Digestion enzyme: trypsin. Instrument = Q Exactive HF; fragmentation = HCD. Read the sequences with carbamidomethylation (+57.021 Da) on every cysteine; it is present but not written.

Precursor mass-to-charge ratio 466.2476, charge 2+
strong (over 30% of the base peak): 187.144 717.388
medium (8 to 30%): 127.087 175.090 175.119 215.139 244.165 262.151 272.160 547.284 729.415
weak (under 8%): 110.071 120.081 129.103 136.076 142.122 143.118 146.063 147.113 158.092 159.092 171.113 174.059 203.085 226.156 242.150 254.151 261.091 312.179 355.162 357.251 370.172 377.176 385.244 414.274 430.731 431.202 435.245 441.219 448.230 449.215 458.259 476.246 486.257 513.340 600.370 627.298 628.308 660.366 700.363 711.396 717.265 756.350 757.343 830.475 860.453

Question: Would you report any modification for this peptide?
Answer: No reportable modification.

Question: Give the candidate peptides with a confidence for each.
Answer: AMESVGLPK (confidence 0.99)

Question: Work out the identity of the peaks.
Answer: 175.090 [a2]; 729.415 [y7]; 244.165 [y2]; 600.370 [y6]; 203.085 [b2]; 357.251 [y3]; 129.103 [y1-H2O]; 414.274 [y4]; 513.340 [y5]; 147.113 [y1]; 226.156 [y2-H2O]; 860.453 [y8]; 430.731 [y8++]
Another precursor seems to contribute: TIGIAVDSR, 2+, precursor 466.26. Ions: 175.119 [y1]; 215.139 [b2]; 262.151 [y2]; 272.160 [b3]; 377.176 [y3]; 385.244 [b4]; 476.246 [y4]; 547.284 [y5]; 660.366 [y6]; 717.388 [y7]; 830.475 [y8]